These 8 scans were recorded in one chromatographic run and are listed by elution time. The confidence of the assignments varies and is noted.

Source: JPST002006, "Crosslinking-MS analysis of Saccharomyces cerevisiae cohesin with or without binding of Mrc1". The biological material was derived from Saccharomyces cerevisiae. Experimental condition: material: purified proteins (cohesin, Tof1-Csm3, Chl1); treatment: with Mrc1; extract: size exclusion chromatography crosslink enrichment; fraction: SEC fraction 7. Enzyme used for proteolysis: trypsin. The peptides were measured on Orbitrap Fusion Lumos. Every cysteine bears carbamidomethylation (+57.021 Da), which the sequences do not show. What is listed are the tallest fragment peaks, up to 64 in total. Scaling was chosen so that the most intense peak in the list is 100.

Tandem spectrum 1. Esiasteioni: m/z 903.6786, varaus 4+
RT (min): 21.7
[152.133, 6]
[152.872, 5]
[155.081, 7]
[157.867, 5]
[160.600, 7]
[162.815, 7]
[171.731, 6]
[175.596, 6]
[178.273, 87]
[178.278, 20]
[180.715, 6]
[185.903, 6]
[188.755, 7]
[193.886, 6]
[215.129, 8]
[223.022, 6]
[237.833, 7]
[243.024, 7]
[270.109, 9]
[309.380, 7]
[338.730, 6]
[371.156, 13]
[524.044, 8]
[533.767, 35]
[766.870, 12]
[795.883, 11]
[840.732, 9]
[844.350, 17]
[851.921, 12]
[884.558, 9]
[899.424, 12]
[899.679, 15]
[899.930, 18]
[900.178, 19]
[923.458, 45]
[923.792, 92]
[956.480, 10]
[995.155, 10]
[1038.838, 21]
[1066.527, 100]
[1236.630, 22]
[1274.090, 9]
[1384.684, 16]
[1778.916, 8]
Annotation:
y9 1066.527
y9^2 533.767
y11 1236.630
y25^2 1384.684
y25^3 923.458
y26^3 956.480
b2 155.081
b3 270.109
b4 371.156
b8 844.350
precursor-NH3^4 899.424
precursor-NH3^4 isotope 899.679
precursor-NH3^4 2nd isotope 899.930
precursor-NH3^4 3rd isotope 900.178
y25^3 isotope 923.792
Possible identities:
#1 GPDTQMDVPPQTAHDEDKTQAIGIPQATHQEQK (60%)
Measured neutral mass: 3610.685 Da

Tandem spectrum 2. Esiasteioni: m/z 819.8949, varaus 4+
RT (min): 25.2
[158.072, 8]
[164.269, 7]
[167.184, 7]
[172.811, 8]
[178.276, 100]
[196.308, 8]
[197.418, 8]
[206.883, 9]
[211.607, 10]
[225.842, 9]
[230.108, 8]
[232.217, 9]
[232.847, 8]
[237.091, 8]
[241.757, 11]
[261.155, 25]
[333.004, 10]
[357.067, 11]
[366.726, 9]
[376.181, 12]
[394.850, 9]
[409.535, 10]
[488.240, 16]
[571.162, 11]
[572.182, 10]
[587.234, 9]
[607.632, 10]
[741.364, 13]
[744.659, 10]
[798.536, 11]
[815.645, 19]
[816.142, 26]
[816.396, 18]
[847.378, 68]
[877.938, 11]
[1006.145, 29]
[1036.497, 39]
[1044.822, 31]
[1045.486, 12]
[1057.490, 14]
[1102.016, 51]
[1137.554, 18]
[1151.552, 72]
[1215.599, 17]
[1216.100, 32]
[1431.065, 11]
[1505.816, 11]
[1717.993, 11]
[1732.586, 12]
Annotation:
y2 261.155
y3 376.181
y8 847.378
y9^2 488.240
b9 1057.490
b15^2 877.938
b18^2 1036.497
b19^2 1102.016
b20^2 1151.552
b21^2 1215.599
b27^3 1006.145
y19-NH3^2 1045.486
precursor-NH3^4 815.645
internal PSATDD 587.234
b21^2 isotope 1216.100
Possible identities:
#1 VRNDTVEQDLELREGTTDMVKPSATDDNK (90%)
Molecular formula: C133H222N40O54S; Mass error: -2.2 ppm; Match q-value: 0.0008; Measured neutral mass: 3275.550 Da; Residues whose order the peaks leave open: V1-D9, L10-G15, T16-D18, P22-D26, N28-K29

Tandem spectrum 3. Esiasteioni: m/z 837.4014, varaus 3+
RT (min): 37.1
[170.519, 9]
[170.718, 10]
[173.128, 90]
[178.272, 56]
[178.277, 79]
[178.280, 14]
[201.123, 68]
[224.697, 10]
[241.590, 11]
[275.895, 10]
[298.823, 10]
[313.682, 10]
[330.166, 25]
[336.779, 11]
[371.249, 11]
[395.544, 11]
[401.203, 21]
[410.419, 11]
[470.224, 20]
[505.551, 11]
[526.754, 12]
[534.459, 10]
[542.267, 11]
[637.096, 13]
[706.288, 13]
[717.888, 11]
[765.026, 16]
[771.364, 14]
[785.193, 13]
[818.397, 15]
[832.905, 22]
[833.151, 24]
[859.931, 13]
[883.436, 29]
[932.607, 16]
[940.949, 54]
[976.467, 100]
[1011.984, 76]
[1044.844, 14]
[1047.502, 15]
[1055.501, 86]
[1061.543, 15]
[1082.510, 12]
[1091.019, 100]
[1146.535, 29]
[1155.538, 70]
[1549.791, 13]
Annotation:
y8 932.607
y12^2 717.888
y13 1549.791
y15^2 883.436
y16^2 940.949
y17^2 976.467
y18^2 1011.984
y19^2 1055.501
y20^2 1091.019
y21^2 1155.538
b2 201.123
b3 330.166
b4 401.203
y20-NH3^2 1082.510
y21-H2O^2 1146.535
b5-H2O 470.224
a2 173.128
Possible identities:
#1 SLEASAADESDEDEEAIRLFGKK (90%)
Molecular formula: C105H168N28O43; Mass error: +0.1 ppm; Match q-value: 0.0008; Measured neutral mass: 2509.182 Da; Residues whose order the peaks leave open: S1-L2, E9-S10, E12-E15, A16-K23

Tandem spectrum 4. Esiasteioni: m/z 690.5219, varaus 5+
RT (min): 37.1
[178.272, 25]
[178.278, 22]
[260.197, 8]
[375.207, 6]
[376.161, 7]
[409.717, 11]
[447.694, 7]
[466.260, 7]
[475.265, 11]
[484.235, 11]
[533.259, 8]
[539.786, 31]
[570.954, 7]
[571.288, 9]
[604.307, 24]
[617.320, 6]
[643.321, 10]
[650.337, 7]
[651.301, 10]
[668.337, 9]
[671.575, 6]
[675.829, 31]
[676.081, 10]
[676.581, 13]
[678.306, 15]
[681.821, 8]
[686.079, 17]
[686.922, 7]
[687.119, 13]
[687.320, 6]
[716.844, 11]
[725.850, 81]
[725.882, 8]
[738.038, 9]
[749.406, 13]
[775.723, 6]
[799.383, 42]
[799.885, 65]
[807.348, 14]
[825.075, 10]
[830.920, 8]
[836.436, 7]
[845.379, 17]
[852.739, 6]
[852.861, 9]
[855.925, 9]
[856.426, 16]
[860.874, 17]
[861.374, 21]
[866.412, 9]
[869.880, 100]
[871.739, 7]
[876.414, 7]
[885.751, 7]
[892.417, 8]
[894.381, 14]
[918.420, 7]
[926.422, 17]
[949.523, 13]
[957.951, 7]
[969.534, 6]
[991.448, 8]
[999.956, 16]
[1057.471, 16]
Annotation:
y6 678.306
y7 807.348
y8 894.381
y8^2 447.694
y15^2 869.880
y16^2 926.422
y17^2 999.956
y18^2 1057.471
b6 650.337
b7 749.406
b7^2 375.207
b8 836.436
b9 949.523
b9^2 475.265
b10^2 539.786
b11^2 604.307
b12^2 668.337
b13^2 725.850
b13^3 484.235
b14^2 799.383
b14^3 533.259
b15^2 855.925
b15^3 570.954
y15-H2O^2 860.874
y15-NH3^2 861.374
y17-NH3^2 991.448
b8-H2O^2 409.717
b9-H2O^2 466.260
b13-H2O^2 716.844
precursor-H2O^5 686.922
precursor-NH3^5 687.119
internal PRPYE 643.321
b15^3 isotope 571.288
precursor-NH3^5 isotope 687.320
b14^2 isotope 799.885
b15^2 isotope 856.426
Possible identities:
#1 GARHLDVSLEEQDFIPRPYESDSENNDTSK (90%)
Molecular formula: C145H222N42O56; Mass error: -2.4 ppm; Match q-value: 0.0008; Measured neutral mass: 3447.573 Da; Residues whose order the peaks leave open: G1-D6, P16-D22, N25-K30

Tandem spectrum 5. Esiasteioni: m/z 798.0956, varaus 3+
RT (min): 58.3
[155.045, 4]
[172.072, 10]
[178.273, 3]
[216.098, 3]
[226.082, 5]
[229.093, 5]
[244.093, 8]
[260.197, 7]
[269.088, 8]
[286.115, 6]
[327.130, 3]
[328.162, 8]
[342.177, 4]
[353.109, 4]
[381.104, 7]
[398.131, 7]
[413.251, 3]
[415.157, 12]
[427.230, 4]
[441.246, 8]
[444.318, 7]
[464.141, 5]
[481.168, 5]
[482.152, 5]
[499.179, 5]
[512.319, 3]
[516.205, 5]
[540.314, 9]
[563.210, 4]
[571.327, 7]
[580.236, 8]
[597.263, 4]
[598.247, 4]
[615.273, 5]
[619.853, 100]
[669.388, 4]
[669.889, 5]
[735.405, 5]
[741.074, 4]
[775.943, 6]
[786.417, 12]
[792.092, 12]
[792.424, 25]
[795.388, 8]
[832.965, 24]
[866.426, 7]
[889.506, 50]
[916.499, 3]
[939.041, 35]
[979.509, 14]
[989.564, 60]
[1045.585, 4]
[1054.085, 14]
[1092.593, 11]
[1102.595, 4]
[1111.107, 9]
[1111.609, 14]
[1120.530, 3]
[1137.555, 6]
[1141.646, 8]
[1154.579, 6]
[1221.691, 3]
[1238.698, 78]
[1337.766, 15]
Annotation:
y2 260.197
y4 444.318
y8 916.499
y10 1141.646
y10^2 571.327
y11 1238.698
y11^2 619.853
y12 1337.766
y12^2 669.388
y14^2 775.943
y15^2 832.965
y16^2 889.506
y17^2 939.041
y18^2 989.564
y19^2 1054.085
y20^2 1111.107
y20^3 741.074
b2 172.072
b3 286.115
b4 415.157
b5 516.205
b6 615.273
b11 1154.579
y20-NH3^2 1102.595
b2-NH3 155.045
b3-NH3 269.088
b4-NH3 398.131
b5-NH3 499.179
b6-H2O 597.263
b6-NH3 598.247
b11-NH3 1137.555
precursor-H2O^3 792.092
precursor-NH3^3 792.424
internal NE-CO 216.098
internal NE-H2O 226.082
internal NN 229.093
internal NE 244.093
internal NNV 328.162
internal LNN 342.177
internal NNVV 427.230
internal VLNN 441.246
y12^2 isotope 669.889
y20^2 isotope 1111.609
Possible identities:
#1 GNNETVLNNVVPPKEDLDALLK (99%)
Molecular formula: C104H174N28O36; Mass error: +0.2 ppm; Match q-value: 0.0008; Measured neutral mass: 2391.265 Da; Residues whose order the peaks leave open: G1-N2, N9-V10, P13-K14, E15-D18, A19-L20, L21-K22

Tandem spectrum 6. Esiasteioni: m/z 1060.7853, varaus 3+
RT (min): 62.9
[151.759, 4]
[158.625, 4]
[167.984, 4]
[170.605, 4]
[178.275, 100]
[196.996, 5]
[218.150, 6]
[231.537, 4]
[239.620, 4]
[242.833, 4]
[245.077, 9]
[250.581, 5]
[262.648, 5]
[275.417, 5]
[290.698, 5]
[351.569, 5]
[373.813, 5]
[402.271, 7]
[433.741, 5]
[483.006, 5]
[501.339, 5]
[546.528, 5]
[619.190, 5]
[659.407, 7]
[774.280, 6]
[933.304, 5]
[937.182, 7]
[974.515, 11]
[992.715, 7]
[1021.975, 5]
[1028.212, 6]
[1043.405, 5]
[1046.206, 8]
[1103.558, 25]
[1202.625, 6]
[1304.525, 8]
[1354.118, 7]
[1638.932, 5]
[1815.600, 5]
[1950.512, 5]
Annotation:
y2 218.150
y4 402.271
y5 501.339
y7 659.407
y10 974.515
y11 1103.558
y12 1202.625
b12 1304.525
Possible identities:
#1 NTSNTDDNVDDIGDEEDEVEDEASAVALAK (90%)
Molecular formula: C126H198N34O62; Mass error: -1.4 ppm; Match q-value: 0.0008; Measured neutral mass: 3179.334 Da; Residues whose order the peaks leave open: N1-I12, G13-E18, D21-A23, S24-A25, A27-L28, A29-K30

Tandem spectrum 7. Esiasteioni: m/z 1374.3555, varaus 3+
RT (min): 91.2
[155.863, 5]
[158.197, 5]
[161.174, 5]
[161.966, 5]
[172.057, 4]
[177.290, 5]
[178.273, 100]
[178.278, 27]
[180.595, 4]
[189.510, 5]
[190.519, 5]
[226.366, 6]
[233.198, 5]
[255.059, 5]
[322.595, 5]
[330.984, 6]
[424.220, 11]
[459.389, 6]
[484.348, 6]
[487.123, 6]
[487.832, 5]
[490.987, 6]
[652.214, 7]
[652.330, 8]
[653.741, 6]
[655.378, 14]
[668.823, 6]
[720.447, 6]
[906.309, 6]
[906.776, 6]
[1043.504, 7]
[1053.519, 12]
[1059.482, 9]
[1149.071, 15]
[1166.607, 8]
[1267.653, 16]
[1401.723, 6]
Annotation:
y3 424.220
y5 652.330
y9 1053.519
y10 1166.607
y11 1267.653
b6 655.378
Possible identities:
#1 ISNINIPISSETTIDDLPISSTDNEAITISNSIDINYK (60%)
Measured neutral mass: 4120.045 Da

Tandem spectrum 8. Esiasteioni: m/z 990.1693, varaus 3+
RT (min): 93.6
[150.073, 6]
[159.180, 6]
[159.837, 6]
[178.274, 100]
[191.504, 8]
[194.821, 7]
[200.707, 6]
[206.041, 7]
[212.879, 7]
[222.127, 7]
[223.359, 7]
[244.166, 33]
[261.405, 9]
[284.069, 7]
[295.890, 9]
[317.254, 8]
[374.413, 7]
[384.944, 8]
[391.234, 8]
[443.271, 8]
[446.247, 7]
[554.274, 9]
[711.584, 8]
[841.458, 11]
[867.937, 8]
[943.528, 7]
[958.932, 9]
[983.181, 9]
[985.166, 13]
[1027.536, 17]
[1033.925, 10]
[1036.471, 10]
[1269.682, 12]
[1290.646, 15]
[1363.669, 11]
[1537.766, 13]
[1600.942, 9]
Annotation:
y2 244.166
y3 391.234
y7 841.458
y8 1027.536
b9 1036.471
b13 1537.766
Possible identities:
#1 KNSYDNLSNIIQFYQLWAHELFPK (90%)
Molecular formula: C140H202N34O38; Mass error: -2.0 ppm; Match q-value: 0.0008; Measured neutral mass: 2967.486 Da; Residues whose order the peaks leave open: K1-N9, I10-F13, Y14-L16, A18-L21, P23-K24